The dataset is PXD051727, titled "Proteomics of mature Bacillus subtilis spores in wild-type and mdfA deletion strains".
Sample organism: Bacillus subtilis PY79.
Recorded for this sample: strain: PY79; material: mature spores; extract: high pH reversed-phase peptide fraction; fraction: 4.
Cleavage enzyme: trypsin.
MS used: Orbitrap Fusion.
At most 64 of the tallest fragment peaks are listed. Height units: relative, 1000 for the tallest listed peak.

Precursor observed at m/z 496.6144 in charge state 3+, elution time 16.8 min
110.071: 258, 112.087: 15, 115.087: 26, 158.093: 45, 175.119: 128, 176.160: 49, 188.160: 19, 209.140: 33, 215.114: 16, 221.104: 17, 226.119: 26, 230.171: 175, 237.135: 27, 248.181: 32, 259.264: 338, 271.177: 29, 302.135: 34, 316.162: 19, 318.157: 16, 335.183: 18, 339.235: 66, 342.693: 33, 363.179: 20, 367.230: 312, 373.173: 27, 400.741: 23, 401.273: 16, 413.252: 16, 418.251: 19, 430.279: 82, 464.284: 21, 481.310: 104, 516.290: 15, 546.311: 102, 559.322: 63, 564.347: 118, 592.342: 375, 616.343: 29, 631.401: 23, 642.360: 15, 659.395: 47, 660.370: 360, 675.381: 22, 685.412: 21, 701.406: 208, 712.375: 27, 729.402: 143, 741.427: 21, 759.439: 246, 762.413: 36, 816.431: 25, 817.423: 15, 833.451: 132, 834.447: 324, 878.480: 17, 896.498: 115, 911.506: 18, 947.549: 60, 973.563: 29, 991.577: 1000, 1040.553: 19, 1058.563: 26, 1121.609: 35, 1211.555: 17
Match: (+229.16)-HPQHVTEAALR
Confidence: firm
Intensity explained: 54%; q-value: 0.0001; Protein match: Transaldolase (tal, P19669); Position in protein: 168-178; Residues whose order the peaks leave open: A8-L10
Annotation:
110.071: 258 <imm H>, 112.087: 15 <imm R-NH3>, 115.087: 26 <unassigned>, 158.093: 45 <y1-NH3>, 175.119: 128 <y1>, 176.160: 49 <unassigned>, 188.160: 19 <unassigned>, 209.140: 33 <int. HV-CO>, 215.114: 16 <unassigned>, 221.104: 17 <unassigned>, 226.119: 26 <int. PQ>, 230.171: 175 <whole tag>, 237.135: 27 <int. HV>, 248.181: 32 <unassigned>, 259.264: 338 <unassigned>, 271.177: 29 <y2-NH3>, 302.135: 34 <int. TEA>, 316.162: 19 <unassigned>, 318.157: 16 <unassigned>, 335.183: 18 <unassigned>, 339.235: 66 <a1>, 342.693: 33 <unassigned>, 363.179: 20 <int. PQH>, 367.230: 312 <b1>, 373.173: 27 <int. TEAA>, 400.741: 23 <unassigned>, 401.273: 16 <unassigned>, 413.252: 16 <y4-NH3>, 418.251: 19 <unassigned>, 430.279: 82 <y4>, 464.284: 21 <b2>, 481.310: 104 <unassigned>, 516.290: 15 <unassigned>, 546.311: 102 <unassigned>, 559.322: 63 <y5>, 564.347: 118 <a3>, 592.342: 375 <b3>, 616.343: 29 <unassigned>, 631.401: 23 <unassigned>, 642.360: 15 <y6-H2O>, 659.395: 47 <unassigned>, 660.370: 360 <y6>, 675.381: 22 <unassigned>, 685.412: 21 <unassigned>, 701.406: 208 <a4>, 712.375: 27 <b4-NH3>, 729.402: 143 <b4>, 741.427: 21 <y7-H2O>, 759.439: 246 <y7>, 762.413: 36 <unassigned>, 816.431: 25 <unassigned>, 817.423: 15 <unassigned>, 833.451: 132 <unassigned>, 834.447: 324 <unassigned>, 878.480: 17 <y8-H2O>, 896.498: 115 <y8>, 911.506: 18 <b6-H2O>, 947.549: 60 <unassigned>, 973.563: 29 <unassigned>, 991.577: 1000 <unassigned>, 1040.553: 19 <b7-H2O>, 1058.563: 26 <b7>, 1121.609: 35 <y10>, 1211.555: 17 <unassigned>